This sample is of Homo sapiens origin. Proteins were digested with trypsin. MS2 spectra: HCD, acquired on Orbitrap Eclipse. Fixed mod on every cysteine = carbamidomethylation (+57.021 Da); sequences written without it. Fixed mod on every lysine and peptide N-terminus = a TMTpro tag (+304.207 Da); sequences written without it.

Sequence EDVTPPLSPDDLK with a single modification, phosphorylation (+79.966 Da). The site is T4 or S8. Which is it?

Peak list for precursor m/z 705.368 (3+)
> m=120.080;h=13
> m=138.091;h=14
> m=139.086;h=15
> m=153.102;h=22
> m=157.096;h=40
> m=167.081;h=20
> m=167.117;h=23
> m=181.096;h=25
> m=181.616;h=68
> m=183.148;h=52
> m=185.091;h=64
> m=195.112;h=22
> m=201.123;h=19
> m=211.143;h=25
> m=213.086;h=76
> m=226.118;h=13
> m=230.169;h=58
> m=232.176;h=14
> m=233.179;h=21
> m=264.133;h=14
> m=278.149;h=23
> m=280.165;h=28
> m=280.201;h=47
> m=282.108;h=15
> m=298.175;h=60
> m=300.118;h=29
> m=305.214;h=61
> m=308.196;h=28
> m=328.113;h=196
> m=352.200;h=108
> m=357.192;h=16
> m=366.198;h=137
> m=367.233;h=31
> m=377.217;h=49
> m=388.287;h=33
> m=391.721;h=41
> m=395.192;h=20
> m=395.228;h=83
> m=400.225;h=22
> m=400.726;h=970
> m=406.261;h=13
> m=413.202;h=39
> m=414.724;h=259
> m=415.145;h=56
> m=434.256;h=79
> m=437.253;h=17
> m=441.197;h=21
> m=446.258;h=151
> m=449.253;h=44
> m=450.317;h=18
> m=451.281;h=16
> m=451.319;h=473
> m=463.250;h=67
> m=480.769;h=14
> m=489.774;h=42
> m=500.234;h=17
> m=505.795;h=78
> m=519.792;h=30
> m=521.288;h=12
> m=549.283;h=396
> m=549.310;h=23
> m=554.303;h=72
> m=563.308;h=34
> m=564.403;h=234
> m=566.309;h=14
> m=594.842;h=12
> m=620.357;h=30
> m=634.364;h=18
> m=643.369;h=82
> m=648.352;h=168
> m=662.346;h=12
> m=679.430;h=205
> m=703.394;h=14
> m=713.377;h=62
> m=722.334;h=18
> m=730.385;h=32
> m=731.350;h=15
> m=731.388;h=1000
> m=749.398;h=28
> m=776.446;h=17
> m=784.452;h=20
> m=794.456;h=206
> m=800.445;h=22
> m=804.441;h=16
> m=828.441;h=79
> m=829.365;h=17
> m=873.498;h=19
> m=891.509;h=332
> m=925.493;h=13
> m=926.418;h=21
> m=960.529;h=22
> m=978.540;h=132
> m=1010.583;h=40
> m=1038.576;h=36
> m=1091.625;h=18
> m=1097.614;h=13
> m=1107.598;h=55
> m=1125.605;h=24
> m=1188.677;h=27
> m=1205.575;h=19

The position is T4, as in EDVT(ph)PPLSPDDLK. Ion evidence (y6 2+ at 489.774, y9 2+ at 643.369 and y6 at 978.540) fits T4, not S8.

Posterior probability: 0.99
What each peak is: 157.096 is int(SP-CO), 167.081 is int(SP-H2O), 167.117 is int(PP-CO), 183.148 is int(PL-CO), 185.091 is int(SP), 195.112 is int(PP), 201.123 is int(LS), 211.143 is int(PL), 213.086 is int(PD), 280.165 is int(PLS-H2O), 282.108 is int(SPD-H2O), 298.175 is int(PLS), 300.118 is int(SPD), 305.214 is cleaved tag, 308.196 is int(PPL), 328.113 is int(PDD), 395.228 is int(PPLS), 406.261 is a1, 413.202 is int(LSPD), 415.145 is int(SPDD), 434.256 is b1, 437.253 is y5-H2O 2+, 441.197 is int(PDDL), 446.258 is y5 2+, 451.319 is y1, 480.769 is y6-H2O 2+, 489.774 is y6 2+, 521.288 is a2, 549.283 is b2, 564.403 is y2, 594.842 is y8 2+, 620.357 is a3, 634.364 is y9-H2O 2+, 643.369 is y9 2+, 648.352 is b3, 679.430 is y3, 731.388 is b4-H3PO4, 776.446 is y4-H2O, 794.456 is y4, 828.441 is b5-H3PO4, 829.365 is b4, 873.498 is y5-H2O, 891.509 is y5, 925.493 is b6-H3PO4, 926.418 is b5, 960.529 is y6-H2O, 978.540 is y6, 1038.576 is b7-H3PO4, 1091.625 is y7, 1125.605 is b8-H3PO4, 1188.677 is y8, 1205.575 is b8-H2O